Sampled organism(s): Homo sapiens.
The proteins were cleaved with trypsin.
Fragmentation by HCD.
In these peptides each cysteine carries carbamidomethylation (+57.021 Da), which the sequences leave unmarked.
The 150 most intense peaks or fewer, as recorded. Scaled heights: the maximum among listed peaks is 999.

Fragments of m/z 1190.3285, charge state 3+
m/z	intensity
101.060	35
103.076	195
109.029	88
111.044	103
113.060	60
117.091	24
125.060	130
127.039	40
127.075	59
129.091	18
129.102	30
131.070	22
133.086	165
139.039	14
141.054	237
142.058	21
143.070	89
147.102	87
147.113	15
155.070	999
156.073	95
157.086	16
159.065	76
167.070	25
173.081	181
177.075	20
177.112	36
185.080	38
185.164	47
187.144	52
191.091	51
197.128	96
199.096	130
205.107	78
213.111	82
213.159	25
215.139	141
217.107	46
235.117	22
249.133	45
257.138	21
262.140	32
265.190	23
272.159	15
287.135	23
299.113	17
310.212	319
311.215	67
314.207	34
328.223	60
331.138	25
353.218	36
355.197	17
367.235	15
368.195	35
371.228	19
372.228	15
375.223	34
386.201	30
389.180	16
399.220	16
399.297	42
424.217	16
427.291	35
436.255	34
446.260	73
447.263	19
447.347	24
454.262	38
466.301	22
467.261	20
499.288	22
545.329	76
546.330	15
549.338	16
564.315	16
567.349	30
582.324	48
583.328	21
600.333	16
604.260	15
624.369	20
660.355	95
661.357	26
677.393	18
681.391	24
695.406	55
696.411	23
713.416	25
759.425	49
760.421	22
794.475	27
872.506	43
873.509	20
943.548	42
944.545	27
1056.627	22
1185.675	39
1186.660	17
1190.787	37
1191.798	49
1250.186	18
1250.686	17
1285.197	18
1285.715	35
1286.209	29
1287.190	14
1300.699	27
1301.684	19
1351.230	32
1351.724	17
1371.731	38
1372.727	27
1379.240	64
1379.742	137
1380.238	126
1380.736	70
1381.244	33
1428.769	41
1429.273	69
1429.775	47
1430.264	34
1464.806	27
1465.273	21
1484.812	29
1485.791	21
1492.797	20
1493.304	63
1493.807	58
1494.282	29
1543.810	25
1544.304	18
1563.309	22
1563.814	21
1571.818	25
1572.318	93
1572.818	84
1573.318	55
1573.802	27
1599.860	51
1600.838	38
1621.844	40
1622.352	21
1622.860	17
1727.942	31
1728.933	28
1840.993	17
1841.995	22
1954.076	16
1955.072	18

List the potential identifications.
ITIVGTGAVGMACAISILLKDLADELALVDVALDK
Probability correct: 0.99

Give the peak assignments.
m/z 129.102: y1-H2O
m/z 147.113: y1
m/z 187.144: a2
m/z 197.128: b2-H2O
m/z 215.139: b2
m/z 262.140: y2
m/z 272.159: int. AIS
m/z 287.135: int. GTGA
m/z 310.212: b3-H2O
m/z 311.215: b3-H2O iso1
m/z 314.207: int. TIV
m/z 328.223: b3
m/z 371.228: int. TIVG
m/z 375.223: y3
m/z 399.220: int. ALVD
m/z 399.297: a4
m/z 427.291: b4
m/z 446.260: y4
m/z 447.263: y4 iso1
m/z 466.301: b5-H2O
m/z 545.329: y5
m/z 546.330: y5 iso1
m/z 567.349: b6-H2O
m/z 624.369: b7-H2O
m/z 660.355: y6
m/z 661.357: y6 iso1
m/z 695.406: b8-H2O
m/z 696.411: b8-H2O iso1
m/z 713.416: b8
m/z 759.425: y7
m/z 794.475: b9-H2O
m/z 872.506: y8
m/z 873.509: y8 iso1
m/z 943.548: y9
m/z 944.545: y9 iso1
m/z 1056.627: y10
m/z 1185.675: y11
m/z 1285.197: y24 2+
m/z 1300.699: y12
m/z 1371.731: y13
m/z 1372.727: y13 iso1
m/z 1379.240: y26 2+
m/z 1379.742: y26 2+ iso1
m/z 1380.238: y26 2+ iso2
m/z 1380.736: y26 2+ iso3
m/z 1428.769: y27 2+
m/z 1429.273: y27 2+ iso1
m/z 1429.775: y27 2+ iso2
m/z 1484.812: y14
m/z 1492.797: y29 2+
m/z 1493.304: y29 2+ iso1
m/z 1493.807: y29 2+ iso2
m/z 1563.309: y31-NH3 2+
m/z 1563.814: y31-NH3 2+ iso1
m/z 1571.818: y31 2+
m/z 1599.860: y15
m/z 1727.942: y16
m/z 1728.933: y16 iso1

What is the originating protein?
L-lactate dehydrogenase C chain (LDHC, P07864), residues 23 to 57.